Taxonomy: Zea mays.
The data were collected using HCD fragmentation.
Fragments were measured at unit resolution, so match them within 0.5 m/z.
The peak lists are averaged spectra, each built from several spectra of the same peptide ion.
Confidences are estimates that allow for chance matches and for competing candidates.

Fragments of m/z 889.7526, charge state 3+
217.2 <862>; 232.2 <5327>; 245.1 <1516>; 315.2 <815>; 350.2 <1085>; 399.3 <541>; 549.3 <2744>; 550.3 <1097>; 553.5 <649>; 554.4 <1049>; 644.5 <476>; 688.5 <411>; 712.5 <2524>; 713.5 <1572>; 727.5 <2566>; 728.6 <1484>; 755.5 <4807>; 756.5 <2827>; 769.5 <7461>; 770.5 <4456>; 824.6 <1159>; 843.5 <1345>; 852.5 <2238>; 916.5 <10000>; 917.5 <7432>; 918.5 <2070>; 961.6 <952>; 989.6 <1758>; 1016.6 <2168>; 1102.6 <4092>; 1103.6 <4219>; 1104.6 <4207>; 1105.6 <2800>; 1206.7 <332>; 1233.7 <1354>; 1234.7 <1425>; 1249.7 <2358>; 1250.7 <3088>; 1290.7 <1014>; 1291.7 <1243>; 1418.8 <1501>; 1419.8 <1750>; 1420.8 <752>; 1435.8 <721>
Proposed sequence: RNSGLGGISFDEGQFSVFGYTTDGR
Confidence in the match: almost certain, 99%
Mods: none; Elemental formula: C116H171N33O40; Share of listed intensity explained: 63%; Order taken from the database: R1-I8, S9-F10, D11-E12, S16-V17, T21-D23, G24-R25
Peak identities: 232.2 -> y(2), 549.3 -> y(5), 550.3 -> y(5)+i, 712.5 -> y(6), 727.5 -> a(8), 755.5 -> b(8), 756.5 -> b(8)+i, 769.5 -> y(7), 770.5 -> y(7)+i, 824.6 -> b(9)-H2O, 916.5 -> y(8), 917.5 -> y(8)+i, 961.6 -> a(10), 989.6 -> b(10), 1102.6 -> y(10), 1233.7 -> b(12), 1249.7 -> y(11), 1290.7 -> b(13), 1418.8 -> b(14)